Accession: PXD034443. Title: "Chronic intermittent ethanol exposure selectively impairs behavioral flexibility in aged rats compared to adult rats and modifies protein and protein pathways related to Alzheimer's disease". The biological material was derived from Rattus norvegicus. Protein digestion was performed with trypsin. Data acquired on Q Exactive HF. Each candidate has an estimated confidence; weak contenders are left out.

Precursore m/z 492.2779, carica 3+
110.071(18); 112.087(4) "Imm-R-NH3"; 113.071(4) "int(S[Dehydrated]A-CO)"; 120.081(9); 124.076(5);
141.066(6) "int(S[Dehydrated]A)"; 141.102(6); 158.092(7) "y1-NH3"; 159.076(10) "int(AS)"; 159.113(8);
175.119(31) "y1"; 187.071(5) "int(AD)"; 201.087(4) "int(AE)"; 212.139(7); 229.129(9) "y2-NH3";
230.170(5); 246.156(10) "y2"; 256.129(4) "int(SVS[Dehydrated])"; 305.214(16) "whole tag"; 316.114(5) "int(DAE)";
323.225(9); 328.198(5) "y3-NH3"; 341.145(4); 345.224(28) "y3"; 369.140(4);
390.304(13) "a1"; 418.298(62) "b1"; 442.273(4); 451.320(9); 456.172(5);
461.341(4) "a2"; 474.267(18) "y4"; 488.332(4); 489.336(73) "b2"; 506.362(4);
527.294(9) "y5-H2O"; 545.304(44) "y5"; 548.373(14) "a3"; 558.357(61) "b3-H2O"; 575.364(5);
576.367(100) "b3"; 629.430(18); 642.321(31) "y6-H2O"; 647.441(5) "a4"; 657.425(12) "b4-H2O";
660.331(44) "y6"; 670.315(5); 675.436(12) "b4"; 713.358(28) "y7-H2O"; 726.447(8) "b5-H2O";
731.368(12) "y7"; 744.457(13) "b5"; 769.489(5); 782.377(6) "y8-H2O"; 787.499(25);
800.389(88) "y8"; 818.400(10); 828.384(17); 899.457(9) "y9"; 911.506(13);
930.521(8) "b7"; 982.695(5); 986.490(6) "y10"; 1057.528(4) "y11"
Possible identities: {"[TMTpro]-LASVS[Dehydrated]ADAEVAR": "very likely, 90%"}
Theoretical neutral mass: 1473.8112 Da; Mass error: +0.5 ppm; Share of listed intensity explained: 80%; Backbone bonds with an ion: 11 of 11; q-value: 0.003; Species: Rattus norvegicus; Observed mass: 1473.812 Da; Order not fixed by the main ion series: none